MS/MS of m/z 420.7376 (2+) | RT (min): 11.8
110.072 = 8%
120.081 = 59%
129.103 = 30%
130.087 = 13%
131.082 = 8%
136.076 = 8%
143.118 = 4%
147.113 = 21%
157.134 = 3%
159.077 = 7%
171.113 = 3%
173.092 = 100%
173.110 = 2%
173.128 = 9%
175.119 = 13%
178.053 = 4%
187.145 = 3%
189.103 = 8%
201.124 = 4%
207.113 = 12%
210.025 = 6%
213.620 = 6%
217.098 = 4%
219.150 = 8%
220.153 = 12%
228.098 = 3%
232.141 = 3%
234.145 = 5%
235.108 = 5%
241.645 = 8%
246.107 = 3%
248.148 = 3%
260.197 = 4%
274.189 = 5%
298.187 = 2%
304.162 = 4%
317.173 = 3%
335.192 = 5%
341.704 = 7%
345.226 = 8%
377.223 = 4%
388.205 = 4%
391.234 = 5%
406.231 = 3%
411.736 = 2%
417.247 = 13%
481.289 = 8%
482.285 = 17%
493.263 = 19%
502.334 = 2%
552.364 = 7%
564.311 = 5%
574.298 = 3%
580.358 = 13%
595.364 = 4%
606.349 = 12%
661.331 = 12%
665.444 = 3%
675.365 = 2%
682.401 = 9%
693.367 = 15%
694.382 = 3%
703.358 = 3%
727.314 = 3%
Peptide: SASLHLGR
Posterior probability: 0.99
Theoretical neutral mass: 839.4613 Da | Bond coverage: 7 of 7 | Protein's organism: Danio rerio | Neutral mass: 839.461 Da | Cleavage: one end was not made by the enzyme
What each peak is:
110.072 = 8% "Imm-H"
120.081 = 59% "none"
129.103 = 30% "none"
130.087 = 13% "none"
131.082 = 8% "a2"
136.076 = 8% "none"
143.118 = 4% "none"
147.113 = 21% "none"
157.134 = 3% "none"
159.077 = 7% "b2"
171.113 = 3% "none"
173.092 = 100% "none"
173.110 = 2% "none"
173.128 = 9% "none"
175.119 = 13% "y1"
178.053 = 4% "none"
187.145 = 3% "none"
189.103 = 8% "none"
201.124 = 4% "none"
207.113 = 12% "none"
210.025 = 6% "none"
213.620 = 6% "none"
217.098 = 4% "none"
219.150 = 8% "none"
220.153 = 12% "none"
228.098 = 3% "b3-H2O"
232.141 = 3% "y2"
234.145 = 5% "none"
235.108 = 5% "none"
241.645 = 8% "y4^2"
246.107 = 3% "b3"
248.148 = 3% "none"
260.197 = 4% "none"
274.189 = 5% "none"
298.187 = 2% "y5^2"
304.162 = 4% "none"
317.173 = 3% "none"
335.192 = 5% "none"
341.704 = 7% "y6^2"
345.226 = 8% "y3"
377.223 = 4% "y7^2"
388.205 = 4% "none"
391.234 = 5% "none"
406.231 = 3% "none"
411.736 = 2% "prec-H2O^2"
417.247 = 13% "none"
481.289 = 8% "none"
482.285 = 17% "y4"
493.263 = 19% "none"
502.334 = 2% "none"
552.364 = 7% "none"
564.311 = 5% "none"
574.298 = 3% "none"
580.358 = 13% "none"
595.364 = 4% "y5"
606.349 = 12% "none"
661.331 = 12% "none"
665.444 = 3% "none"
675.365 = 2% "none"
682.401 = 9% "y6"
693.367 = 15% "none"
694.382 = 3% "none"
703.358 = 3% "none"
727.314 = 3% "none"

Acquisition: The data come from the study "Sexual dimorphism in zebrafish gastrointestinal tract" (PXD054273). Sample origin: Danio rerio. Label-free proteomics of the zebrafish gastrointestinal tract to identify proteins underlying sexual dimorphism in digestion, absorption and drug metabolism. Digestion of the proteins employed trypsin. The instrument was Q Exactive HF, and the fragmentation method was HCD.